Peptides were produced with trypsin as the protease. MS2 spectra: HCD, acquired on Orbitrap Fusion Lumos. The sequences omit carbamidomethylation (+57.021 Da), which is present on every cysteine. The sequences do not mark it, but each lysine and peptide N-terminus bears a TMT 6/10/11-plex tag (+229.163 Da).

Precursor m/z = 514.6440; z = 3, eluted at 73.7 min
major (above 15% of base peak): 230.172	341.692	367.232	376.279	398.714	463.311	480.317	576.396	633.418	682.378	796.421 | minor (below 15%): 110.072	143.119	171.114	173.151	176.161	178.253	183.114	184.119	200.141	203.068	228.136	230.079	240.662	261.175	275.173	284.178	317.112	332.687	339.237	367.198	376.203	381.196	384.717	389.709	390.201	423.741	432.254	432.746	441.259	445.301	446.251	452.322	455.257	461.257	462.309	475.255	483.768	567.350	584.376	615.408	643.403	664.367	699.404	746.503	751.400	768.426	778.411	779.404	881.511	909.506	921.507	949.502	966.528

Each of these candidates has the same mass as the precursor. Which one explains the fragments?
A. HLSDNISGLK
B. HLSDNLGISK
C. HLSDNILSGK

HLSDNLGISK, choice B. b and y ion matches: 15 for A, 19 for B and 15 for C.

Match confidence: 0.99
Annotation: 376.279: y1, 463.311: y2, 576.396: y3, 633.418: y4, 746.503: y5, 367.232: b1, 184.119: b1++, 480.317: b2, 240.662: b2++, 567.350: b3, 284.178: b3++, 682.378: b4, 341.692: b4++, 796.421: b5, 398.714: b5++, 909.506: b6, 455.257: b6++, 966.528: b7, 483.768: b7++, 445.301: y2-H2O, 615.408: y4-H2O, 462.309: b2-H2O, 275.173: b3-H2O++, 664.367: b4-H2O, 332.687: b4-H2O++, 778.411: b5-H2O, 389.709: b5-H2O++, 390.201: b5-NH3++, 446.251: b6-H2O++, 949.502: b7-NH3, 475.255: b7-NH3++, 339.237: a1, 452.322: a2, 768.426: a5, 881.511: a6, 143.119: int LG-CO, 171.114: int LG, 200.141: int NL-CO, 203.068: int SD, 228.136: int NL, 230.079: int DN, 317.112: int SDN, 110.072: imm. H, 230.172: tag ion